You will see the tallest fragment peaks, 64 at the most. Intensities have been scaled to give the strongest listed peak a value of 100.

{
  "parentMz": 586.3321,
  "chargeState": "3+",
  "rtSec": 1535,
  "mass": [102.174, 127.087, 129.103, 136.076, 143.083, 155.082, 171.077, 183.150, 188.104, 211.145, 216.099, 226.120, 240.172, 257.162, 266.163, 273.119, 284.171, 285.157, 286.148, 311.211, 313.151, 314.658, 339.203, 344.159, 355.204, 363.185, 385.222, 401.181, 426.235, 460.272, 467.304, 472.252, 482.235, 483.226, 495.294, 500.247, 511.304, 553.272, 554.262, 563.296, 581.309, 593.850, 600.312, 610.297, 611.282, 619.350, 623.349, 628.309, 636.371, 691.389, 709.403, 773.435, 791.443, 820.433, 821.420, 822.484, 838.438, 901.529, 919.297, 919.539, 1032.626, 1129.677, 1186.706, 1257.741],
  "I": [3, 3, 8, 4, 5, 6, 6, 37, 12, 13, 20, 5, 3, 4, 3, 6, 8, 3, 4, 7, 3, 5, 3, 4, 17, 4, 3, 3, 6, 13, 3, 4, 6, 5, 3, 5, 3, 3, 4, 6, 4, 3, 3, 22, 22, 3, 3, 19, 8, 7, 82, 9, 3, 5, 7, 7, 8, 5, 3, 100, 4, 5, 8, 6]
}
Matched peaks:
127.087  internal GP-CO
129.103  y1-H2O
155.082  internal GP
183.150  internal PI-CO
188.104  a2
211.145  internal PI
216.099  b2
226.120  internal AGP
266.163  y2-H2O
273.119  b3
284.171  y2
285.157  internal GAGV
313.151  internal PTN
339.203  internal AGPI
344.159  b4
355.204  y6^2
401.181  b5
426.235  internal LPTN
460.272  y8^2
472.252  a6
482.235  b6-H2O
483.226  b6-NH3
500.247  b6
511.304  y4
553.272  b7-H2O
554.262  b7-NH3
563.296  internal PTNIH
593.850  y11^2
600.312  a8
610.297  b8-H2O
611.282  b8-NH3
628.309  b8
636.371  internal PLPTNI
691.389  y6-H2O
709.403  y6
820.433  b10-H2O
821.420  b10-NH3
822.484  y7
838.438  b10
901.529  y8-H2O
919.539  y8
1032.626  y9
1129.677  y10
1186.706  y11
1257.741  y12
Likeliest peptide: NTGAGVAGPIPLPTNIHK (99%)
PTMs: none | Error: +6.4 ppm | Explained intensity: 87% | Source protein: Small ribosomal subunit protein uS10 (rpsJ, Q72CI1) | Protein's organism: Nitratidesulfovibrio vulgaris | Order not fixed by the main ion series: N1-T2, P13-T14, N15-I16, H17-K18

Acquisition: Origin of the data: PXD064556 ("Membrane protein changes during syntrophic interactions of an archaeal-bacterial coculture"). Species in the dataset: Nitratidesulfovibrio vulgaris str. Hildenborough and Methanococcus maripaludis S2. Sample details: material: whole cells; medium: CCMA medium, anaerobic, 37 °C; time: stationary phase. Digested with trypsin. The peptide ions were fragmented by HCD; the mass spectrometer was Orbitrap Exploris 480.